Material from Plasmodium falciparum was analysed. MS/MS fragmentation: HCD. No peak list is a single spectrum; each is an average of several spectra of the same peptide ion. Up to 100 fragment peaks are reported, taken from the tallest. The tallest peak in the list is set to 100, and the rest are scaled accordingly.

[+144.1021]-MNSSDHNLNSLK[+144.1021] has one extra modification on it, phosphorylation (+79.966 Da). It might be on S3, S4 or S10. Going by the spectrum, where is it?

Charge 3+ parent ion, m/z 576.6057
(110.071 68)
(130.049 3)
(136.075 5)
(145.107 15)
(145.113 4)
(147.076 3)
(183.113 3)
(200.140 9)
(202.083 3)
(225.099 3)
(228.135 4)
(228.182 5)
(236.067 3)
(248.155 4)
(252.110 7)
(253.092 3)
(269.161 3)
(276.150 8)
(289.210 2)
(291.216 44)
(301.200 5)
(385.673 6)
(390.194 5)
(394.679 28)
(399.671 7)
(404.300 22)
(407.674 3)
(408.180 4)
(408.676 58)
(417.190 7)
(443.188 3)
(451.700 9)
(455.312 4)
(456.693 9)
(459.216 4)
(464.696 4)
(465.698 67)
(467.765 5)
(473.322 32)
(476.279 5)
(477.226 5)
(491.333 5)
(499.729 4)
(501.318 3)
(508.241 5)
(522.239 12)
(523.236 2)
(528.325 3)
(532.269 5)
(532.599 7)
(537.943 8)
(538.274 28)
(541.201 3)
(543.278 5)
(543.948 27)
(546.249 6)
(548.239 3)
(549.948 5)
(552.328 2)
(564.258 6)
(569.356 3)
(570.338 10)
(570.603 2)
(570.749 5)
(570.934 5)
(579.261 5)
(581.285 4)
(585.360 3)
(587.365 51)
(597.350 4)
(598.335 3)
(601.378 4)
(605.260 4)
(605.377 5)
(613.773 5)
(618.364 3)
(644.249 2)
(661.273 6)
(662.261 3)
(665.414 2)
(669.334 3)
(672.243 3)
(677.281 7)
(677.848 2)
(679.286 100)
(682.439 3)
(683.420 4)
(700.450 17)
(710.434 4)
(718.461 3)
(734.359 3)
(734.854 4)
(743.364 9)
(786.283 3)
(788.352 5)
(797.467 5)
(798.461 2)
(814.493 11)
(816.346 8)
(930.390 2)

The modification must be on S10, not on S4, to fit b6^2 at 408.676, b7^2 at 465.698 and b5 at 679.286. A fit to b6^2 at 408.676, b7^2 at 465.698 and b5 at 679.286 is obtained with S10 and not with S3. S10 is the site: [+144.1021]-MNSSDHNLNS[+79.9663]LK[+144.1021].

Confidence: confident, 99%
Explained peaks: {"y1": 291.216, "y2": 404.300, "b1": 276.150, "b2": 390.194, "b3": 477.226, "b4": 564.258, "b5": 679.286, "b6": 816.346, "b6^2": 408.676, "b7": 930.390, "b7^2": 465.698, "b8^2": 522.239, "b9^2": 579.261, "y3-H3PO4": 473.322, "y4-H3PO4": 587.365, "y5-H3PO4": 700.450, "y6-H3PO4": 814.493, "y7-H3PO4^2": 476.279, "y11-H3PO4^2": 677.848, "b3-H2O": 459.216, "b4-H2O": 546.249, "b5-H2O": 661.273, "b5-NH3": 662.261, "b6-H2O^2": 399.671, "b7-H2O^2": 456.693, "b9-NH3^2": 570.749, "b10-H3PO4^2": 613.773, "a1": 248.155, "a6": 788.352, "precursor-H3PO4^3": 543.948, "precursor-H2O^3": 570.603, "precursor-NH3^3": 570.934, "int NL-CO": 200.140, "int NS": 202.083, "int DH-CO": 225.099, "int NL": 228.135, "int HN": 252.110, "int DH": 253.092, "immonium H": 110.071, "tag ion": 145.107}